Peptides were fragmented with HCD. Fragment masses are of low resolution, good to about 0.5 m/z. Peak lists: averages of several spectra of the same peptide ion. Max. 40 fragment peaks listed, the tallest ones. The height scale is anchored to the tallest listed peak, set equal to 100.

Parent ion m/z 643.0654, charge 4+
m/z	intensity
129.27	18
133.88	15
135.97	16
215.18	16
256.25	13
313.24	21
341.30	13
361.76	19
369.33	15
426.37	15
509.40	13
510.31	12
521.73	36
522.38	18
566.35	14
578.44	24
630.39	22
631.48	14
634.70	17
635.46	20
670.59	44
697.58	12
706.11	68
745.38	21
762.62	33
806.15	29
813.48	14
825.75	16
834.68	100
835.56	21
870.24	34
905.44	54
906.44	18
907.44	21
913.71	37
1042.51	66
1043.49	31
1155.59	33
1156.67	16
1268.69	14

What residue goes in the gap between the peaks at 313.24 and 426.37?
The interval measures 113.13 and matches leucine or isoleucine (L/I), residue mass 113.08.

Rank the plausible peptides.
QALLTGC[Carbamidomethyl]SAGSLAALLHC[Carbamidomethyl]DNFHGR
Posterior probability: 99%

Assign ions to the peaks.
369.33 y3, 630.39 y5, 745.38 y6, 905.44 y7, 1042.51 y8, 521.73 y8 2+, 1155.59 y9, 578.44 y9 2+, 1268.69 y10, 670.59 y11 2+, 706.11 y12 2+, 762.62 y13 2+, 806.15 y14 2+, 834.68 y15 2+, 870.24 y16 2+, 913.71 y17 2+, 313.24 b3, 426.37 b4, 215.18 y2-NH3, 509.40 b5-H2O, 566.35 b6-H2O, 813.48 b8-H2O, 906.44 y7 iso1, 1043.49 y8 iso1, 1156.67 y9 iso1

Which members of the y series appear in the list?
y3, y5, y6, y7, y8, y9, y10, y11, y12, y13, y14, y15, y16 and y17.